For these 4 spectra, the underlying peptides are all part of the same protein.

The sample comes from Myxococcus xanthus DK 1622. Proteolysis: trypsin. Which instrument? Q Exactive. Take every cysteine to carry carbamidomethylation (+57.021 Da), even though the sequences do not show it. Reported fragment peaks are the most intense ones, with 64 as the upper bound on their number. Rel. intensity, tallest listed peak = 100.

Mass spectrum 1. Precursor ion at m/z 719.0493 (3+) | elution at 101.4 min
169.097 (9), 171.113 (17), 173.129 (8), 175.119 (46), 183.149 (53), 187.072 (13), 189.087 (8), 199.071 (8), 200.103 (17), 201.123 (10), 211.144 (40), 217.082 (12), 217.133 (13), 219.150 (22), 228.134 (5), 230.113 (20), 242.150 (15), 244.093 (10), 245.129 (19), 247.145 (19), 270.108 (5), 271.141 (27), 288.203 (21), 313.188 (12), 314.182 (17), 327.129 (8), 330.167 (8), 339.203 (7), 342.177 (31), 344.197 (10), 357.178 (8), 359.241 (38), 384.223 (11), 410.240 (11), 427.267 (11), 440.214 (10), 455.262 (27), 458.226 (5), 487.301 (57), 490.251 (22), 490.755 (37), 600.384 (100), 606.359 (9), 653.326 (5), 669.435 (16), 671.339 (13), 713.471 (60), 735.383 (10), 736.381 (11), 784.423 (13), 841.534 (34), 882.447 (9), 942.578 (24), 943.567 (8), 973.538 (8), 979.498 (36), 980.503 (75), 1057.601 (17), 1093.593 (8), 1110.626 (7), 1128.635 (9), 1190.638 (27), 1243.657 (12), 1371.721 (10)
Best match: AAAGALSELGADADTQILQALR (99%)
Identified fragments: 171.113 int LG | 173.129 int LS-CO | 175.119 y1 | 187.072 int AD | 189.087 int SE-CO | 199.071 int SE-H2O | 200.103 int QA | 201.123 int LS | 217.082 int SE | 230.113 int TQ | 242.150 int QI | 244.093 int GAD | 271.141 b4 | 288.203 y2 | 313.188 int LQA | 314.182 a5 | 330.167 int LSE | 342.177 b5 | 357.178 int LGAD | 359.241 y3 | 427.267 a6 | 455.262 b6 | 458.226 int DTQI | 487.301 y4 | 600.384 y5 | 653.326 b8-H2O | 671.339 b8 | 713.471 y6 | 784.423 b9 | 841.534 y7 | 942.578 y8 | 1057.601 y9 | 1110.626 y10-H2O | 1128.635 y10 | 1243.657 y11 | 1371.721 y13

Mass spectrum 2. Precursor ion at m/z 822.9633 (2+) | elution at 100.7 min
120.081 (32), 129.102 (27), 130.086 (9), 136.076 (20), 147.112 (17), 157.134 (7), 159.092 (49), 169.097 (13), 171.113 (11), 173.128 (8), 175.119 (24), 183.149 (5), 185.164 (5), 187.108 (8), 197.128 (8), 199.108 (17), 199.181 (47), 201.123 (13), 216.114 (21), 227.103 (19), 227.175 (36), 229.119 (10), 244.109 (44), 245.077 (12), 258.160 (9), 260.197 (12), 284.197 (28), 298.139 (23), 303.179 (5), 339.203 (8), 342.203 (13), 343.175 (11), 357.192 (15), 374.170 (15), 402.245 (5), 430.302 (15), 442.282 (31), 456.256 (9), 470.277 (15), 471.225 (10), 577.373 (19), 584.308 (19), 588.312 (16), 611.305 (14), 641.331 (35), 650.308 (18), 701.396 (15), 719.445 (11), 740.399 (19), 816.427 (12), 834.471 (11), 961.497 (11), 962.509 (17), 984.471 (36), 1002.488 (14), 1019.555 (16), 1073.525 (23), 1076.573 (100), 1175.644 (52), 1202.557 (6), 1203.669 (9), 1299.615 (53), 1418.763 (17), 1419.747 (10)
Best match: LLGWVGGQDAAFGLLK (99%)
Identified fragments: 120.081 imm(F) | 129.102 y1-H2O | 130.086 y1-NH3 | 147.112 y1 | 159.092 imm(W) | 199.181 a2 | 227.175 b2 | 260.197 y2 | 284.197 b3 | 343.175 int GWV | 357.192 int LGW | 430.302 y4 | 442.282 a4 | 470.277 b4 | 577.373 y5 | 719.445 y7 | 834.471 y8 | 1019.555 y10 | 1076.573 y11 | 1175.644 y12

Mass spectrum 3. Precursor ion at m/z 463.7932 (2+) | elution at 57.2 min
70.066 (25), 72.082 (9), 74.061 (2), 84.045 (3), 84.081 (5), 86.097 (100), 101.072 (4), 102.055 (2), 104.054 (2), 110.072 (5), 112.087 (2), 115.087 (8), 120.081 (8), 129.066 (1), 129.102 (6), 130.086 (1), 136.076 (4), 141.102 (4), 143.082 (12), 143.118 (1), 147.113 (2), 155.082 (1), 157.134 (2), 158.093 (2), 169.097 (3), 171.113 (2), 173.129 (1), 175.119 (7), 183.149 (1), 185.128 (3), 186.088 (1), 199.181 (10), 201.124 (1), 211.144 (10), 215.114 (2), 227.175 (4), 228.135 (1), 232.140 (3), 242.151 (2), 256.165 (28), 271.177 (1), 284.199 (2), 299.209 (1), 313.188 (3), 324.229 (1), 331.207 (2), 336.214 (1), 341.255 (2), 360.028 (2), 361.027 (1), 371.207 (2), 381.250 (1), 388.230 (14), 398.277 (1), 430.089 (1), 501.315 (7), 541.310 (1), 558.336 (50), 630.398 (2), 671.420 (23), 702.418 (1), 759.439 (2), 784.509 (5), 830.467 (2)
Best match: AALLGLGVGR (99%)
Identified fragments: 72.082 imm(V) | 86.097 imm(L/I) | 112.087 imm(R-NH3) | 115.087 a2 | 143.082 b2 | 143.118 int LG-CO | 157.134 int AL-CO | 158.093 y1-NH3 | 171.113 int LG | 175.119 y1 | 185.128 int AL | 199.181 int LL-CO | 215.114 y2-NH3 | 227.175 int LL | 228.135 int GLG | 232.140 y2 | 256.165 b3 | 284.199 int LLG | 331.207 y3 | 336.214 y7++ | 371.207 y4-NH3 | 388.230 y4 | 501.315 y5 | 541.310 y6-NH3 | 558.336 y6 | 671.420 y7 | 784.509 y8

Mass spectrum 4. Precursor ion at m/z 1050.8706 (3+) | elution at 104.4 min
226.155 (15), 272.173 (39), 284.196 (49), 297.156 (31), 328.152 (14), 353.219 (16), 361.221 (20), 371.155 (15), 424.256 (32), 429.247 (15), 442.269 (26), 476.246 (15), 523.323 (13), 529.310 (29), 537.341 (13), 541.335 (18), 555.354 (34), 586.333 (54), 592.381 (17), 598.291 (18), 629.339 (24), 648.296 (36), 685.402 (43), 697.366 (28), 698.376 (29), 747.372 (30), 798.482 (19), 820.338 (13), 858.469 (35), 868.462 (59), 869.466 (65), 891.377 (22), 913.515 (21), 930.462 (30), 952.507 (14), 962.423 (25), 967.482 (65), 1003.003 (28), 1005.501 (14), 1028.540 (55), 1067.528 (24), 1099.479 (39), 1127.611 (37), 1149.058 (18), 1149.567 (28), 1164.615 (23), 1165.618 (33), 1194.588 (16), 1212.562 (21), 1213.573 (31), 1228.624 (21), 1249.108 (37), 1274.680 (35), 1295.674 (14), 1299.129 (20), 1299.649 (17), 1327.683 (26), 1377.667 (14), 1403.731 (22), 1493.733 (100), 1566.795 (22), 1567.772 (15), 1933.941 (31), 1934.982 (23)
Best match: LVALSAVAEYEAPETLPALLHAAGDGDDSVR (99%)
Identified fragments: 284.196 b3 | 328.152 int PET | 361.221 y3 | 476.246 y4 | 537.341 b6-H2O | 555.354 b6 | 648.296 y6 | 747.372 y15++ | 820.338 y8 | 891.377 y9 | 962.423 y10 | 967.482 y19++ | 1003.003 y20++ | 1067.528 y21++ | 1099.479 y11 | 1149.058 y22++ | 1149.567 y22++ isotope | 1212.562 y12 | 1213.573 y23++ | 1249.108 y24++ | 1377.667 y27++ | 1493.733 y15 | 1933.941 y19

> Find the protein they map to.
PBS lyase HEAT-like repeat protein (MXAN_6961, Q1CWZ7).

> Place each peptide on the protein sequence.
LLGWVGGQDAAFGLLK (293-308), AAAGALSELGADADTQILQALR (320-341), AALLGLGVGR (597-606), LVALSAVAEYEAPETLPALLHAAGDGDDSVR (627-657).

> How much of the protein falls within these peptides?
79 of 788 residues covered (10%).